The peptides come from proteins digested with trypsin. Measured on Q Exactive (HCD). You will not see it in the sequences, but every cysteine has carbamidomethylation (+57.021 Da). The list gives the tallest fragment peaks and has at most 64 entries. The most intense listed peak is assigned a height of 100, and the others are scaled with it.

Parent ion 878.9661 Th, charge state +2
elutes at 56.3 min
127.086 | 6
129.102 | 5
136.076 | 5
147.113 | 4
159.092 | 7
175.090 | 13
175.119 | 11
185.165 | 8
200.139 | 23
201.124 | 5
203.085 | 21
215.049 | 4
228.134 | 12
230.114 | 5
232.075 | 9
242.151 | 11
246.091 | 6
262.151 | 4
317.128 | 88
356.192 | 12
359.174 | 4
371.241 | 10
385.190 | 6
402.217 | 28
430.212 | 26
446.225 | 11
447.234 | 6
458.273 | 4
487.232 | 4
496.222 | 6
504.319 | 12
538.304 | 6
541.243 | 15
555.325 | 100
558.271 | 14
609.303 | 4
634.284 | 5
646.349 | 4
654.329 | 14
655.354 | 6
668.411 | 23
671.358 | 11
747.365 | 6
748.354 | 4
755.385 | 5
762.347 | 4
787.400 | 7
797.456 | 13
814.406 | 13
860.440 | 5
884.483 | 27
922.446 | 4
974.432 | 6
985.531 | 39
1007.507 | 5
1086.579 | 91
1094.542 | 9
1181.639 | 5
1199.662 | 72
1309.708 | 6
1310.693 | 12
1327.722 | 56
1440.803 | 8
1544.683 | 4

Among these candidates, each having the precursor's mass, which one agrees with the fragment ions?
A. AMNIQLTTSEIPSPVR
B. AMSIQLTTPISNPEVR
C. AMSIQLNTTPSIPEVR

Candidate A. In terms of matched b and y ions, the counts are 17 for A, 2 for B and 3 for C.

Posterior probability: 0.99
Peak assignments: 175.09: a2, 175.12: y1, 200.14: internal NI-CO, 203.09: b2, 228.13: internal NI, 242.15: internal IQ, 246.09: internal MN, 317.13: b3, 356.19: internal NIQ, 359.17: internal MNI, 371.24: y3, 402.22: a4, 430.21: b4, 458.27: y4, 487.23: internal MNIQ, 538.30: y5-NH3, 541.24: b5-NH3, 555.33: y5, 558.27: b5, 654.33: b6-NH3, 655.35: y12-H2O^2+, 668.41: y6, 671.36: b6, 797.46: y7, 884.48: y8, 985.53: y9, 1086.58: y10, 1199.66: y11, 1309.71: y12-H2O, 1310.69: y12-NH3, 1327.72: y12, 1440.80: y13